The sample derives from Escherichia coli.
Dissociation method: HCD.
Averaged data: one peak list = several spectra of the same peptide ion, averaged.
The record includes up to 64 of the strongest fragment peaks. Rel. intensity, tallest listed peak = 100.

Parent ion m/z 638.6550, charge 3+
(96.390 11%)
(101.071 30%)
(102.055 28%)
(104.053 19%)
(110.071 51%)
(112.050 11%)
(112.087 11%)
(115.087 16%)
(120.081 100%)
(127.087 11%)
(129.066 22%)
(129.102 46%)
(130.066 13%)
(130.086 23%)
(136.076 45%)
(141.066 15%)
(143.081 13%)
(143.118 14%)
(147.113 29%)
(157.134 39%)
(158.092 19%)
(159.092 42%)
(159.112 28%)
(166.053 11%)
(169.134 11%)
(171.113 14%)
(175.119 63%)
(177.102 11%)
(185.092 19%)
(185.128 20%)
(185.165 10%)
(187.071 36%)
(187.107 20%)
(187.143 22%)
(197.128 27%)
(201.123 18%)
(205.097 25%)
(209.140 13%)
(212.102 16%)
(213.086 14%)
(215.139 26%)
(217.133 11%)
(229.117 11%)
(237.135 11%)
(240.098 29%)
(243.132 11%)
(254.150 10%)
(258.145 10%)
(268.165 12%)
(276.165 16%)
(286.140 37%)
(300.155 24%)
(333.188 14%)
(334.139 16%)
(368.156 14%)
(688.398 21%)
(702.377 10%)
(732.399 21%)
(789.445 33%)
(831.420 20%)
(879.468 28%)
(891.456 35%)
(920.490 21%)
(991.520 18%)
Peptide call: HVPGTPYWVITNTN(+0.98)TGR (outside chance); else HVPGTPYWVITN(+0.98)TNTGR (outside chance)
Too few site-determining ions to place the modification firmly.
Peaks accounted for for the leading candidate: {"immonium H": 110.071, "immonium R-17": 112.087, "immonium Y": 136.076, "y1-17": 158.092, "immonium W": 159.092, "y1": 175.119, "b4-18^2": 187.107, "a2": 209.140, "b2": 237.135, "y3": 333.188}